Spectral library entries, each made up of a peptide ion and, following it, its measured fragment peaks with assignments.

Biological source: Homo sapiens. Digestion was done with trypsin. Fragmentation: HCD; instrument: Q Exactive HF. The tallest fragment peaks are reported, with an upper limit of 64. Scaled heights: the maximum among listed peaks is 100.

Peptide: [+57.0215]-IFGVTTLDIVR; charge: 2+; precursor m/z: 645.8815
98.097 <5%>
101.072 <1%>
102.056 <3%>
108.169 <3%>
108.282 <1%>
110.072 <4%>
120.082 <15%> [imm. F]
124.511 <1%>
129.103 <4%>
130.067 <1%>
130.087 <2%>
136.077 <4%>
143.119 <100%> [a1]
147.113 <3%>
158.092 <1%> [y1-NH3]
171.114 <2%> [b1]
173.130 <3%> [internal VT-CO]
175.120 <9%> [y1]
187.146 <2%> [internal TL-CO]
199.181 <2%>
200.141 <2%>
201.126 <2%> [internal VT]
205.097 <1%> [internal FG]
213.161 <1%> [internal IV]
215.142 <2%> [internal TL]
219.174 <2%>
223.153 <1%>
229.123 <1%>
245.165 <4%>
261.159 <1%>
269.164 <2%>
272.171 <2%>
273.160 <1%>
290.188 <40%> [a2]
301.501 <2%>
318.183 <8%> [b2]
330.179 <5%>
375.205 <21%> [b3]
387.278 <9%> [y3]
401.255 <1%>
440.263 <2%>
446.281 <2%>
474.262 <3%>
477.305 <2%>
502.296 <3%> [y4]
520.295 <1%>
537.316 <7%>
548.352 <3%>
615.386 <5%> [y5]
628.358 <2%>
700.376 <1%>
707.422 <1%>
716.441 <8%> [y6]
717.423 <3%>
808.435 <2%>
817.483 <30%> [y7]
819.474 <2%>
916.540 <7%> [y8]
955.547 <2%>
973.572 <60%> [y9]
1013.497 <1%>
1120.641 <27%> [y10]
1121.623 <13%>
1122.643 <2%>
Probability correct: 0.85

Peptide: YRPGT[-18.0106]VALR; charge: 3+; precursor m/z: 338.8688
72.082 <36%> [imm. V]
74.061 <7%>
84.045 <5%>
84.082 <6%>
86.097 <28%> [imm. L/I]
98.097 <9%>
110.073 <6%>
110.097 <4%>
112.088 <3%> [imm. R-NH3]
115.087 <6%>
116.071 <3%>
120.081 <5%>
127.124 <9%>
129.103 <7%>
130.087 <3%>
136.077 <28%> [imm. Y]
138.092 <7%>
147.114 <6%>
155.085 <7%>
155.118 <9%>
157.134 <8%> [internal AL-CO]
158.093 <11%> [y1-NH3]
169.098 <4%>
169.134 <4%>
172.108 <4%>
175.120 <47%> [y1]
185.129 <5%> [internal AL]
210.644 <3%>
212.141 <4%>
238.122 <3%> [internal PGT[-18.0106]]
242.667 <12%>
246.180 <4%>
251.153 <7%>
255.147 <8%>
268.130 <7%>
271.179 <7%> [y5^2]
288.205 <42%> [y2]
292.175 <3%> [a2]
292.672 <3%>
300.686 <43%>
303.146 <40%> [b2-NH3]
306.171 <9%>
309.193 <9%>
311.174 <4%> [internal GT[-18.0106]VA]
314.683 <73%>
320.174 <20%> [b2]
321.172 <5%>
324.201 <5%>
342.216 <4%> [y3-NH3]
359.242 <100%> [y3]
369.222 <3%>
426.268 <10%> [y8^2]
458.307 <7%> [y4]
465.294 <6%>
474.249 <15%> [b4]
491.273 <4%>
503.275 <5%>
529.287 <3%>
531.287 <11%>
557.282 <12%> [b5]
598.366 <4%> [y6]
628.360 <6%> [a6]
656.358 <6%> [b6]
657.353 <3%>
Probability correct: 0.90

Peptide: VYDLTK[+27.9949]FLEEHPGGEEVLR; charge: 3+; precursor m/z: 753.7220
173.129 <12%>
175.120 <19%> [y1]
187.145 <27%>
201.126 <20%>
215.140 <12%>
226.118 <12%>
229.105 <13%>
231.100 <9%>
235.147 <47%> [a2]
263.144 <17%> [b2]
272.171 <8%>
274.124 <26%>
279.098 <9%>
284.126 <11%>
302.137 <14%>
378.166 <35%> [b3]
387.205 <10%>
415.221 <54%>
458.248 <10%>
528.298 <13%>
573.283 <11%>
618.373 <30%>
642.369 <10%>
667.308 <9%>
683.347 <10%>
724.331 <42%>
745.373 <8%>
750.396 <8%>
755.396 <10%>
756.378 <23%> [y13^2]
758.400 <8%>
759.410 <15%> [y7]
793.949 <9%>
823.399 <53%>
834.430 <21%> [y14^2]
835.409 <10%>
856.454 <100%> [y8]
858.450 <10%>
884.970 <24%>
885.446 <27%>
886.432 <8%>
897.518 <12%>
913.458 <10%>
936.483 <44%>
941.479 <15%> [y16^2]
948.401 <10%>
950.505 <9%>
975.492 <9%> [y9-H2O]
993.520 <31%> [y9]
998.998 <23%> [y17^2]
1010.601 <13%>
1011.591 <8%>
1022.533 <17%>
1037.551 <18%>
1080.530 <8%> [y18^2]
1081.549 <10%>
1108.598 <21%>
1122.567 <87%> [y10]
1123.529 <23%>
1235.697 <25%>
1251.596 <16%> [y11]
1252.578 <9%>
1364.651 <11%>
1511.726 <9%> [y13]
Probability correct: 0.90

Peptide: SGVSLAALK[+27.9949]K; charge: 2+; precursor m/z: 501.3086
70.066 <10%>
72.082 <100%> [imm. V]
84.045 <5%>
84.082 <6%> [imm. K-NH3]
86.097 <50%> [imm. L/I]
101.072 <6%>
102.056 <4%>
110.072 <5%>
112.076 <5%>
117.067 <2%> [a2]
120.082 <14%>
129.103 <10%> [y1-H2O]
130.087 <3%> [y1-NH3]
131.118 <3%>
136.077 <6%>
143.119 <7%>
144.081 <5%>
145.061 <7%> [b2]
147.113 <7%> [y1]
159.092 <4%>
170.061 <3%>
171.114 <3%>
171.150 <11%>
173.129 <7%> [internal SL-CO]
175.121 <5%>
185.166 <4%>
187.108 <4%> [internal VS]
197.130 <2%>
199.108 <4%>
199.146 <3%>
201.126 <5%> [internal SL]
216.136 <3%> [a3]
242.150 <9%>
244.129 <10%> [b3]
255.151 <3%>
256.166 <4%> [internal LAA]
259.177 <3%>
270.183 <3%> [internal LK[+27.9949]]
272.169 <4%>
288.204 <3%>
289.163 <3%>
303.205 <18%> [y2]
313.151 <7%> [b4-H2O]
325.190 <3%>
331.157 <6%> [b4]
341.219 <3%> [internal ALK[+27.9949]]
343.196 <6%> [internal SLAA]
361.243 <6%>
412.258 <3%> [internal AALK[+27.9949]]
416.289 <10%> [y3]
456.284 <3%>
476.273 <3%>
485.286 <29%>
487.324 <13%> [y4]
504.278 <3%>
558.365 <26%> [y5]
589.356 <3%>
632.353 <16%>
671.443 <11%> [y6]
672.435 <4%>
758.482 <33%> [y7]
760.421 <5%>
788.418 <2%>
803.463 <5%>
Probability correct: 0.90